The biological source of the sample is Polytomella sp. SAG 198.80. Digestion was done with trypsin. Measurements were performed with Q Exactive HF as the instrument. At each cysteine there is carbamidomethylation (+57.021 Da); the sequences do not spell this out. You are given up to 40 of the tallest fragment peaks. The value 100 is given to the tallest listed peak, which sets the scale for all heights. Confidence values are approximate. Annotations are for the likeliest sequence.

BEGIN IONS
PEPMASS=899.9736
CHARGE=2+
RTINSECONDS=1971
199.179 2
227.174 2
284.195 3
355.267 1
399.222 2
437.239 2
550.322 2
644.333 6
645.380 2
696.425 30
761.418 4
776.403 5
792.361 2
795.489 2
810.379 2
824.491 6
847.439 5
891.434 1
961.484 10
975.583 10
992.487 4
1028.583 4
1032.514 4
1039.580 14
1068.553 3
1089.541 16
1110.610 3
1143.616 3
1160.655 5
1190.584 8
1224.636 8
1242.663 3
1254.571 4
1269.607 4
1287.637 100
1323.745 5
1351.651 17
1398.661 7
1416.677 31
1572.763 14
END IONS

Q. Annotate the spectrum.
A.
776.40,y7
847.44,y8
961.48,y9
1032.51,y10
1089.54,y11
1190.58,y12
1287.64,y13
1416.68,y14
1572.76,y16
227.17,b2
284.20,b3
1398.66,y14-H2O
199.18,a2
399.22,internal IGVE

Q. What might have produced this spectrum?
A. {"IIGVEPTGANAMAQSLAR": "99%"}

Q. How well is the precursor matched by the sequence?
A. Theoretical m/z = 899.9776, thus error = -4.5 ppm.